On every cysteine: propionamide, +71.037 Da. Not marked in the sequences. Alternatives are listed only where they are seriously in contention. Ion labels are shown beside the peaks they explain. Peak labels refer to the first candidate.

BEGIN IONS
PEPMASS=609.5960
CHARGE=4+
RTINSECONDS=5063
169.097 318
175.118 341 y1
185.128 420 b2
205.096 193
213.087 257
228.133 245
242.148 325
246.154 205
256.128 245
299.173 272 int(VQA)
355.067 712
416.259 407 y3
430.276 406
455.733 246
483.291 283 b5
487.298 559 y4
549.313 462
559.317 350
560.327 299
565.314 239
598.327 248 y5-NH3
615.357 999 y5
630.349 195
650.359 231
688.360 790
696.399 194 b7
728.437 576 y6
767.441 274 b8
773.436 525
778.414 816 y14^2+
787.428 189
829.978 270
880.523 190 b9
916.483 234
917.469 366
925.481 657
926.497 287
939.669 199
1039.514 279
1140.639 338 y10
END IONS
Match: ALVQAVNAILQSSPDSLLQALQR
Confidence: 99%
PTMs: none; Theoretical neutral mass: 2434.3544 Da; Intensity explained: 40%; From protein: Indoleamine 2,3-dioxygenase 2 (IDO2, E1BPE1); Residues: 184-206; Precursor neutral mass: 2434.355 Da; Residues the ladder does not order: A1-L2, V3-A5, V6-N7, L10-S13, P14-L17, L21-Q22
Probably mixed in: APGGHFTLQEVEEALAR (3+, m/z 608.98): 169.097 = b2, 246.154 = y2, 430.276 = y4, 559.317 = y5, 688.360 = y6, 787.428 = y7

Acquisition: This sample is of Bos taurus origin. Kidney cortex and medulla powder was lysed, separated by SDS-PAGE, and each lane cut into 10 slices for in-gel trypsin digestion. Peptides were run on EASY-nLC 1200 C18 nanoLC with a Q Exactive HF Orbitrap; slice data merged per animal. Proteins were cut into peptides with trypsin. The mass spectrometer was Q Exactive HF.